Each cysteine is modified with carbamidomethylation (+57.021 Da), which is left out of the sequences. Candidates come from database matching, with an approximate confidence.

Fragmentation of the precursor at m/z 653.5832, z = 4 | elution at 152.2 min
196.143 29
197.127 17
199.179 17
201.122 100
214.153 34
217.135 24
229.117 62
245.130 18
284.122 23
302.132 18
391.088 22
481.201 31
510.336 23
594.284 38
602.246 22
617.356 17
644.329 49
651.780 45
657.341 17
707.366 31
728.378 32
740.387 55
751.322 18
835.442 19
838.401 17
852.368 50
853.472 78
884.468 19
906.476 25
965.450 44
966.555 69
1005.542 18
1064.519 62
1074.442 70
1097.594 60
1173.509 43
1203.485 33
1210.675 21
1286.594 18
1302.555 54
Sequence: VEGELRDICDDVLMLLDDHLIK, probability 0.90
PTMs: only the fixed ones | Elemental formula: C112H187N29O38S2 | Calculated monoisotopic mass: 2610.3033 Da | Bonds covered: 8 of 21 | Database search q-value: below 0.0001 | From protein: 14-3-3 domain-containing protein (ywhaq, A0A671YPV9) | Location: 99-120 | Organism: Sparus aurata
Peak labels: a2 = 201.122; b2 = 229.117; int(CDD) = 391.088; int(LDDH) = 481.201; y4 = 510.336; b11++ = 651.780; y6 = 740.387; y7 = 853.472; y8 = 966.555; y9 = 1097.594; y10 = 1210.675; b11 = 1302.555

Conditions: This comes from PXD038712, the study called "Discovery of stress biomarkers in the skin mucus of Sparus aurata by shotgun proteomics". The sample derives from Sparus aurata. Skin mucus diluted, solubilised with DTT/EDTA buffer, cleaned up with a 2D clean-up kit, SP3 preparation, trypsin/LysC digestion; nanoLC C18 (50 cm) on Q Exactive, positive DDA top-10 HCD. The sample: material: skin mucus; treatment: hypoxia. Proteins were cut into peptides with trypsin. Measured on Q Exactive.